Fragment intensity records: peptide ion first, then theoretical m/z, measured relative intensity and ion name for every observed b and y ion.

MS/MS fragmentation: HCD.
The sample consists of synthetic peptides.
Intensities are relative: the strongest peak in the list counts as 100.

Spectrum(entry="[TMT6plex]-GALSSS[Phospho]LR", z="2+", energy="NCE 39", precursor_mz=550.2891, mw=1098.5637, peaks=[(175.119, 100, "y1"), (287.192, 13, "b1"), (288.203, 44, "y2"), (358.229, 32, "b2"), (471.313, 46, "b3"), (558.345, 57, "b4"), (645.377, 5, "b5")])

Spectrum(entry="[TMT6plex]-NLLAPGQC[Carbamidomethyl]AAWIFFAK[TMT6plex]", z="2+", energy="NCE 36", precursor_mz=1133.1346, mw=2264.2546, peaks=[(344.213, 35, "b1"), (376.276, 20, "y1"), (447.313, 20, "y2"), (457.297, 68, "b2"), (570.381, 100, "b3"), (594.381, 23, "y3"), (641.418, 92, "b4"), (738.471, 1, "b5"), (741.450, 41, "y4"), (795.493, 3, "b6"), (812.929, 3, "y12^2+"), (854.534, 23, "y5"), (923.551, 7, "b7"), (1040.613, 19, "y6"), (1083.582, 4, "b8"), (1111.650, 12, "y7"), (1154.619, 5, "b9"), (1182.687, 7, "y8"), (1225.656, 13, "b10"), (1342.718, 6, "y9"), (1411.735, 6, "b11"), (1470.776, 2, "y10"), (1524.819, 4, "b12"), (1527.798, 4, "y11"), (1624.851, 30, "y12"), (1671.888, 2, "b13"), (1695.888, 8, "y13"), (1808.972, 2, "y14")])

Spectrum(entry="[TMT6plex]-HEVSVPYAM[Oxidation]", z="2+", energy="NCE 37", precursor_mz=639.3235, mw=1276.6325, peaks=[(166.053, 49, "y1"), (237.090, 53, "y2"), (341.690, 9, "b4^2+"), (367.229, 19, "b1"), (391.224, 2, "b5^2+"), (400.154, 8, "y3"), (496.272, 45, "b2"), (497.206, 22, "y4"), (595.340, 45, "b3"), (682.372, 100, "b4"), (781.441, 52, "b5"), (878.493, 5, "b6"), (1041.557, 8, "b7"), (1112.594, 2, "b8")])